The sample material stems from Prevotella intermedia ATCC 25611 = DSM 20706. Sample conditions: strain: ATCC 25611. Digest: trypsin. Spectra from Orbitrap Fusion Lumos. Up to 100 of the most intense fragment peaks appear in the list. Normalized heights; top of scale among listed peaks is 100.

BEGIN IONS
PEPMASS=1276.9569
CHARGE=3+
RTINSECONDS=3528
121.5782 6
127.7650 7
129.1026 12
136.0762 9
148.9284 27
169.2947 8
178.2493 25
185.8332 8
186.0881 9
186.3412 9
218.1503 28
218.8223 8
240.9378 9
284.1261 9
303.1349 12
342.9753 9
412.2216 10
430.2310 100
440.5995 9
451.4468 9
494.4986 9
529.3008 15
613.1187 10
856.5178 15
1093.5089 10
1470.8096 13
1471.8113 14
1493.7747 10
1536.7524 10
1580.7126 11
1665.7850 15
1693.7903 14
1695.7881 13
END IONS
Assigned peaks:
| m/z | ion |
|---|---|
| 218.1503 | y(2) |
| 430.2310 | y(4) |
| 529.3008 | y(5) |
| 856.5178 | y(8) |
| 1470.8096 | y(14) |
| 186.0881 | b(2) |
| 1580.7126 | b(15) |
| 1693.7903 | b(16) |
| 129.1026 | y(1)-H2O |
| 412.2216 | y(4)-H2O |
| 1665.7850 | a(16) |
| 284.1261 | PDA internal |
| 136.0762 | Imm-Y |
| 1471.8113 | y(14) 13C |
Peptide: ANSANQTSSGLDRDYITQWSYGVDETLTLLVPDAK (confidence 60%)